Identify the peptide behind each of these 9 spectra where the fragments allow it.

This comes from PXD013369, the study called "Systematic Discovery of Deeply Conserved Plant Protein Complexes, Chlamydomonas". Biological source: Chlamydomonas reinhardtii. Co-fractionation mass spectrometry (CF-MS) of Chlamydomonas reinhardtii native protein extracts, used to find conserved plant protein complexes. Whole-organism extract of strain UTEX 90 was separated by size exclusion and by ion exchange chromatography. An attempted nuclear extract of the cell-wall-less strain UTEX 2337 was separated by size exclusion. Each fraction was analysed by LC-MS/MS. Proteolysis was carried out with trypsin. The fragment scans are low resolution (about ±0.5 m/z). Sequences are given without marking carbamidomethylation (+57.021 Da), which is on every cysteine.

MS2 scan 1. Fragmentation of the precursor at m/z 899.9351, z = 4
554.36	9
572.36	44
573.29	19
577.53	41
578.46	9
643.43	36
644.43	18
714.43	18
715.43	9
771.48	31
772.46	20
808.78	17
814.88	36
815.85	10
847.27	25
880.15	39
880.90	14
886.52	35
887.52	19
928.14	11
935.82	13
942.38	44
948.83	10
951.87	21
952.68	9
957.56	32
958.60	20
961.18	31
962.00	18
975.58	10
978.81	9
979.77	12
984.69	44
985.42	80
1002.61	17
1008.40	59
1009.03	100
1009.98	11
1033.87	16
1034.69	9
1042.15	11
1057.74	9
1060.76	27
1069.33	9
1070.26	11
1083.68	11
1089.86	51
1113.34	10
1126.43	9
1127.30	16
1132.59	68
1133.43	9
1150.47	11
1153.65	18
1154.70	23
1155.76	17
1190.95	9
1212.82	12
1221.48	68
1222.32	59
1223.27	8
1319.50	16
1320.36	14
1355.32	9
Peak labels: -
Candidate: no reliable match

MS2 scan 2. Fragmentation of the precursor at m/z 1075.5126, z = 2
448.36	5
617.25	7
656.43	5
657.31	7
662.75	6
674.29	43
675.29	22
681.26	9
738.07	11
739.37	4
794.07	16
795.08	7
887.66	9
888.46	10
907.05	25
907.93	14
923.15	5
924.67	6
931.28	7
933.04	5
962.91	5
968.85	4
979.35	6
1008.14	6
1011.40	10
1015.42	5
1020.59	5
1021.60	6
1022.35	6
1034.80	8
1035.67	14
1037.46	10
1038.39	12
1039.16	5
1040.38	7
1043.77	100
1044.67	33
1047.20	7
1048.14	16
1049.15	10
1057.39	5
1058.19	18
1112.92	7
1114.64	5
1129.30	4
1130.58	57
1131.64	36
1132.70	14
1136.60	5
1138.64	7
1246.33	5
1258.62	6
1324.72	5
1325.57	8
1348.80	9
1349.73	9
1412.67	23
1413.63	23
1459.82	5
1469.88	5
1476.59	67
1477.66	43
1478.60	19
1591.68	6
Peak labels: 656.43 is b5-18, 657.31 is b5-17, 674.29 is b5, 675.29 is b5 iso1, 681.26 is y6, 1011.40 is y17^2, 1037.46 is y9, 1136.60 is y10, 1476.59 is y13, 1477.66 is y13 iso1, 1591.68 is y14
Candidate: KVW[Dioxidation]LDPNEVNEISM[Oxidation]ANSR
Confidence: 85%

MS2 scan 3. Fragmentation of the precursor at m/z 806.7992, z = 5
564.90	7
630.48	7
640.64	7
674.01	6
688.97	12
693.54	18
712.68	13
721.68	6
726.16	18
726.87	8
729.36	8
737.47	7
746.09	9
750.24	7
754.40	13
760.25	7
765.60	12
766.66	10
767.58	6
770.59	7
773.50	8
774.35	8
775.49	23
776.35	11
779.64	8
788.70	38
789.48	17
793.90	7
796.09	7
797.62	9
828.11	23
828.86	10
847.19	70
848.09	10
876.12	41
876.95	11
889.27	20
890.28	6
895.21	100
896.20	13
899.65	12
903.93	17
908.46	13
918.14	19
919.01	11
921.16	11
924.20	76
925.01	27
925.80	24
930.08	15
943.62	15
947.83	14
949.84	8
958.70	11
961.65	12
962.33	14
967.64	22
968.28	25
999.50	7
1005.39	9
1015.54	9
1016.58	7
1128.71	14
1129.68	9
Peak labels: 847.19 is y23^3, 876.12 is y24^3, 895.21 is y25^3, 899.65 is y15^2, 924.20 is y26^3, 1015.54 is b11, 1016.58 is b11 iso1, 1128.71 is b12, 1129.68 is b12 iso1
Candidate: AGLASGTGTWLLMSGSGASPEGNKPFLDLFHLESGETHR at M+2
Confidence: 60%

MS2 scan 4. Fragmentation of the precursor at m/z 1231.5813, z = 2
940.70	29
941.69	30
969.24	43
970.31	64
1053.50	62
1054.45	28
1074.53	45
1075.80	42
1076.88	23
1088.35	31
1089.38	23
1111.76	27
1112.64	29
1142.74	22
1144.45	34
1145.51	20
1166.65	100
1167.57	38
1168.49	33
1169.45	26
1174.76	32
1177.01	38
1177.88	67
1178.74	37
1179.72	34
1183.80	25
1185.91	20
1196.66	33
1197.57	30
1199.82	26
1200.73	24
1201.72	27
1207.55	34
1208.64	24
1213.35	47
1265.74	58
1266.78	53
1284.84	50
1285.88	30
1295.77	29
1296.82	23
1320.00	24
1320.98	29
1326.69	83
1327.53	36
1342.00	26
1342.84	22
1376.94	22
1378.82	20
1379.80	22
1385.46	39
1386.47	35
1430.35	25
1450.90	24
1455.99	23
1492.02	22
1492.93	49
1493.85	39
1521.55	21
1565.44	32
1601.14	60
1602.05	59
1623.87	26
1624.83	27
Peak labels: 1053.50 is y9, 1054.45 is y9 iso1, 1166.65 is y10, 1167.57 is y10 iso1, 1174.76 is y20^2, 1196.66 is b10, 1197.57 is b10 iso1, 1265.74 is y11, 1266.78 is y11 iso1, 1295.77 is b11, 1296.82 is b11 iso1, 1378.82 is y12, 1379.80 is y12 iso1, 1492.93 is y13, 1493.85 is y13 iso1, 1623.87 is y14, 1624.83 is y14 iso1
Candidate: IIGFDEYMNLVLDEAEEVSM[Oxidation]K at M+1
Confidence: 90%

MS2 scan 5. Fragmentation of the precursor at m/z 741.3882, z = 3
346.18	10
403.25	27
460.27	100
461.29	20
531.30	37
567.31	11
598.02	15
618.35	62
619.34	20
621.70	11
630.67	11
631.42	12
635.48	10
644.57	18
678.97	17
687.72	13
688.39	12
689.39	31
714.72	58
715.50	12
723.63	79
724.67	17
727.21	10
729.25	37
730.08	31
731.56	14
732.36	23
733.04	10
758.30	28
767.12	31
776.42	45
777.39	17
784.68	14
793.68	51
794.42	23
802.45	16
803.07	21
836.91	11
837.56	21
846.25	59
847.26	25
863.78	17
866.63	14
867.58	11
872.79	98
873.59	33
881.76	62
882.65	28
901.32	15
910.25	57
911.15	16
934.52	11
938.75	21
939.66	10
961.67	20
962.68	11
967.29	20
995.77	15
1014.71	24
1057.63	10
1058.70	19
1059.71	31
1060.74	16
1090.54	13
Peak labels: 346.18 is y4, 403.25 is y5, 460.27 is y6, 461.29 is y6 iso1, 531.30 is y7, 618.35 is y8, 619.34 is y8 iso1, 644.57 is b13^2, 687.72 is y17^2 or b14^2, 689.39 is y9, 723.63 is b15^2, 767.12 is b16^2, 776.42 is y10, 777.39 is y10 iso1, 793.68 is b17-18^2, 802.45 is b17^2, 846.25 is b18^2, 881.76 is b19^2, 910.25 is b20^2, 934.52 is y12, 938.75 is b21^2, 961.67 is y23^2 or b9, 967.29 is b22^2, 995.77 is b23^2, 1058.70 is b10
Candidate: WLGLAHAVLPASASASASAGGGGGR at M+1
Confidence: 99%

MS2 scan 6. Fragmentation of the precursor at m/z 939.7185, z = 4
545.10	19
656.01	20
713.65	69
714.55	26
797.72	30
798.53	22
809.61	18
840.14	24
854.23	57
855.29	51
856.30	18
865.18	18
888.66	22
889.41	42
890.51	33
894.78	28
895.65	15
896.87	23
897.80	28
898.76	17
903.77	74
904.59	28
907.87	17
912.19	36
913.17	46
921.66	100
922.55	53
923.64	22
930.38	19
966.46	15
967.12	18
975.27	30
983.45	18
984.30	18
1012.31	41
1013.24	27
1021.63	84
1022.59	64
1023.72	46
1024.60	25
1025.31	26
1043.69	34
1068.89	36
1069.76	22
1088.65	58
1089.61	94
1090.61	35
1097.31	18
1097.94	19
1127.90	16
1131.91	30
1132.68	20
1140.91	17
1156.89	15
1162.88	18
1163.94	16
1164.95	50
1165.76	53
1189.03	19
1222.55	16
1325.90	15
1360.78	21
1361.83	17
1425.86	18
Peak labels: 656.01 is b12^2 or b18^3, 713.65 is b13^2 or y6, 797.72 is b15^2, 854.23 is b16^2, 889.41 is b26^3, 894.78 is y17^2 or b17-18^2, 903.77 is b17^2, 921.66 is b27^3, 983.45 is b18^2, 1012.31 is b19^2, 1068.89 is b20^2, 1088.65 is y9, 1097.31 is b21^2, 1140.91 is b22^2, 1164.95 is y22^2, 1222.55 is y23^2, 1360.78 is y12, 1361.83 is y12 iso1, 1425.86 is b13
Candidate: FVELHGDRAGLDDPAIVCGIGSINGTPFMMIGHQK at M+3
Confidence: 60%
Other contenders: FVELHGDRAGLDDPAIVCGIGSIN[Deamidated]GTPFMMIGHQK at M+2 (25%); FVELHGDRAGLDDPAIVCGIGSINGTPFMMIGHQ[Deamidated]K at M+2 (10%)
Either deamidation, or the instrument picked a heavier isotope.

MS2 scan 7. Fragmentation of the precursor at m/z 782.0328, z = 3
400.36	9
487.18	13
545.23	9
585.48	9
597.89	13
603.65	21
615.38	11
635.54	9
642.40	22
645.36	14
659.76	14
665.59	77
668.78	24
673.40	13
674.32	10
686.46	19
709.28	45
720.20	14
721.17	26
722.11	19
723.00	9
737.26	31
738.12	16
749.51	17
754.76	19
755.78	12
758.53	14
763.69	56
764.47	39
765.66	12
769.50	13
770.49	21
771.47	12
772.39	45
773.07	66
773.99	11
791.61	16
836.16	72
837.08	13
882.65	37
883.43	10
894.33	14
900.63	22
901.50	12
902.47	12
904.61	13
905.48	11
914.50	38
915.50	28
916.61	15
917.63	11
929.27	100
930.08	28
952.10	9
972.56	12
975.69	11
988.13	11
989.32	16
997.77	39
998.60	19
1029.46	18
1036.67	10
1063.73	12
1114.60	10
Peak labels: 400.36 is y3, 487.18 is b4, 585.48 is y5, 615.38 is y11^2, 642.40 is y6, 665.59 is y18^3, 673.40 is b5, 686.46 is y13^2, 709.28 is y19^3, 772.39 is b6, 836.16 is y16^2, 900.63 is y8, 929.27 is y17^2, 972.56 is b8 or b18^2, 997.77 is y18^2, 1029.46 is y9, 1036.67 is b19^2, 1114.60 is b10
Candidate: AFMHWVEAAAAEEEEGGKQPR at M+1
Confidence: 99%

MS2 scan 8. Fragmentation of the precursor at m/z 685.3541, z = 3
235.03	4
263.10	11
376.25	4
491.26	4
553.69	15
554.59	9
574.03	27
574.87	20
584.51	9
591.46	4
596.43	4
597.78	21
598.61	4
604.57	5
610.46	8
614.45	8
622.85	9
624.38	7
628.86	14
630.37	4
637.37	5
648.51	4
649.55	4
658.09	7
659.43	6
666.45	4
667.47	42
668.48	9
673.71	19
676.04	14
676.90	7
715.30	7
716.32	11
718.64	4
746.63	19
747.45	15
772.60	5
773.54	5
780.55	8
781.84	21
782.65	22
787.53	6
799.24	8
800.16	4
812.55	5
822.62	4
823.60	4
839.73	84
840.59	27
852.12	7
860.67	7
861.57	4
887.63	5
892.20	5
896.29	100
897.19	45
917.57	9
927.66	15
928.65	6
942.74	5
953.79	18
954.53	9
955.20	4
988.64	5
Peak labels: 235.03 is a2, 263.10 is b2, 376.25 is b3, 491.26 is b4, 597.78 is y18^3, 604.57 is y12^2, 715.30 is b7-18, 716.32 is b7-17, 746.63 is y15^2, 781.84 is y16^2, 839.73 is y17^2, 896.29 is y18^2, 953.79 is y19^2 or b19^2
Candidate: FDIDANGILSVTATDKGTSK at M+1
Confidence: 90%

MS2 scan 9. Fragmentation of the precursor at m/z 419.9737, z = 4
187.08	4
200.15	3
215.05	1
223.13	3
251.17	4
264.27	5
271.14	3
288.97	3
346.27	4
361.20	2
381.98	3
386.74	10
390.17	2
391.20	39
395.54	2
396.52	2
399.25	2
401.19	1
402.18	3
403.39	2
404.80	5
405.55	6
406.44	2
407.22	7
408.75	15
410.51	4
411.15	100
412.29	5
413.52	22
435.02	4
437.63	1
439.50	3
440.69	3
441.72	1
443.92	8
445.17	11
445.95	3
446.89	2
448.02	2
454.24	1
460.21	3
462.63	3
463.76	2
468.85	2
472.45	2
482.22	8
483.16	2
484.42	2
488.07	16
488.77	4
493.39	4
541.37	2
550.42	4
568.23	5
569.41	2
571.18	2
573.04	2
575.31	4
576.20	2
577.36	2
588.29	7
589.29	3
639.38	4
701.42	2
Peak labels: 386.74 is b7-18^2, 443.92 is y7^2, 488.07 is y12^3
Candidate: DVKPHNVMIDHSKR at M+1
Confidence: 99%